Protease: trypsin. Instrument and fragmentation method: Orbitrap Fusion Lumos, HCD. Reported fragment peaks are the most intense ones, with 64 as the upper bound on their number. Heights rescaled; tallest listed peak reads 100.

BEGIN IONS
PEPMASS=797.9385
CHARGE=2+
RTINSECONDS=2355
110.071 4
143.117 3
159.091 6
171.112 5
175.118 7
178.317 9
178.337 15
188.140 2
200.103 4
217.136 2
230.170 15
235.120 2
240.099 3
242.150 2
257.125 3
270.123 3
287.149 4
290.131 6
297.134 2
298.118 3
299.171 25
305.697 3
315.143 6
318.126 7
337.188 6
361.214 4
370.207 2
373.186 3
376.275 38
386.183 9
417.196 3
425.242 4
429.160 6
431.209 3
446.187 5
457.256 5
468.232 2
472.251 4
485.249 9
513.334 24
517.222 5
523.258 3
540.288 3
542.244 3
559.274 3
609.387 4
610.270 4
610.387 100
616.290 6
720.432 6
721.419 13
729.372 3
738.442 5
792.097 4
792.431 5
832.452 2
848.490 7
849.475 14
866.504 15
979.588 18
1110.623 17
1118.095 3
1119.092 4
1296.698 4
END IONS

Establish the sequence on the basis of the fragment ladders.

Precursor m/z 797.9385, charge 2+, neutral mass 1593.862 Da.

y ladder, starting at 19.018 for water plus a proton, read from the C-terminus:
y1 376.275: +357.257 = K(+229.16)
y2 513.334: +137.059 = H
y3 610.387: +97.053 = P
y4 738.442: +128.055 = Q
y5 866.504: +128.062 = Q
y6 979.588: +113.084 = L/I
y7 1110.623: +131.035 = M
y8 1296.698: +186.075 = W
From the last y ion up to MH+: 298.17 = unidentified residues

In the b series, reading runs from the N-terminus and begins at a proton (1.007):
b2 171.112: +170.105 = a gap, perhaps A + V, or G + L/I
b3 299.171: +128.059 = Q
b4 485.249: +186.078 = W
b5 616.290: +131.041 = M
b6 729.372: +113.082 = L/I

Putting the steps together: <gap 170.105>QWMLQQPHK[TMT6plex]. This is not a full sequence. Read L as L or I.

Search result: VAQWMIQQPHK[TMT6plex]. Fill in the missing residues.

170.105: VA, 170.106 by calculation
Whole peptide: calculated 1593.865 Da, measured 1593.862.

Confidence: very high
Peak annotations: 110.071 (imm(H)) | 143.117 (a2) | 159.091 (imm(W)) | 171.112 (b2) | 200.103 (int. AQ) | 230.170 (intact tag) | 235.120 (int. PH) | 242.150 (int. IQ) | 257.125 (int. QQ) | 287.149 (int. QW-CO) | 290.131 (int. WM-CO) | 299.171 (b3) | 315.143 (int. QW) | 318.126 (int. WM) | 370.207 (int. IQQ) | 376.275 (y1) | 386.183 (int. AQW) | 425.242 (y5-NH3^2) | 431.209 (int. WMI) | 446.187 (int. QWM) | 457.256 (a4) | 485.249 (b4) | 513.334 (y2) | 517.222 (int. AQWM) | 610.387 (y3) | 616.290 (b5) | 720.432 (y4-H2O) | 721.419 (y4-NH3) | 729.372 (b6) | 738.442 (y4) | 849.475 (y5-NH3) | 866.504 (y5) | 979.588 (y6) | 1110.623 (y7) | 1296.698 (y8)